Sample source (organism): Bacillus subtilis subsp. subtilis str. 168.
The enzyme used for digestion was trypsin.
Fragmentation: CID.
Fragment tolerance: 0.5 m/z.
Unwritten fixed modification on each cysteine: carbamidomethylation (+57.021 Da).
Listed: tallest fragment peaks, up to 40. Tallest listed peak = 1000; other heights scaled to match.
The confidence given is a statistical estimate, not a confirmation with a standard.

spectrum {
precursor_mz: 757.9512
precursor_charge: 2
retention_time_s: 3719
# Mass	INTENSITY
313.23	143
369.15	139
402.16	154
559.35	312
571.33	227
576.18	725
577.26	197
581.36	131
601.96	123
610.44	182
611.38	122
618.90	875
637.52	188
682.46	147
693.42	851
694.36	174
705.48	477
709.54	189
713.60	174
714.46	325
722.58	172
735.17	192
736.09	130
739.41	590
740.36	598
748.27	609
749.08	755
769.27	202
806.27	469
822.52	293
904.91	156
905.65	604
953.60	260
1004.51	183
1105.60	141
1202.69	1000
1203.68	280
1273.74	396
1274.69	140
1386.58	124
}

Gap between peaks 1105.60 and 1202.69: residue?
The gap equals 97.09 and corresponds to proline (P), which has a residue mass of 97.05.

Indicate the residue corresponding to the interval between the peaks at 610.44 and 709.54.
The two peaks differ by 99.10; this matches valine (V), residue mass 99.07.

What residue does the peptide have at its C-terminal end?
It is lysine (K).

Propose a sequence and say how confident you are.
KIAPTVVIPYNTAK (confidence 0.99)

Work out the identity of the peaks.
313.23: b_3 | 601.96: y_11 2+ | 610.44: b_6 | 637.52: y_12 2+ | 693.42: y_6 | 694.36: y_6 13C | 709.54: b_7 | 749.08: precursor-H2O 2+ | 806.27: y_7 | 822.52: b_8 | 905.65: y_8 | 1004.51: y_9 | 1105.60: y_10 | 1202.69: y_11 | 1203.68: y_11 13C | 1273.74: y_12 | 1274.69: y_12 13C

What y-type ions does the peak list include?
y6, y7, y8, y9, y10, y11 and y12.

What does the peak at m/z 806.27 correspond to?
That's y_7 at m/z 806.27, in other words the last 7 residues (IPYNTAK), charge 1+.

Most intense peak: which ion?
m/z 1202.69 is due to y_11, that is, the last 11 residues (PTVVIPYNTAK), charge 1+.

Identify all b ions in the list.
b3, b6, b7 and b8.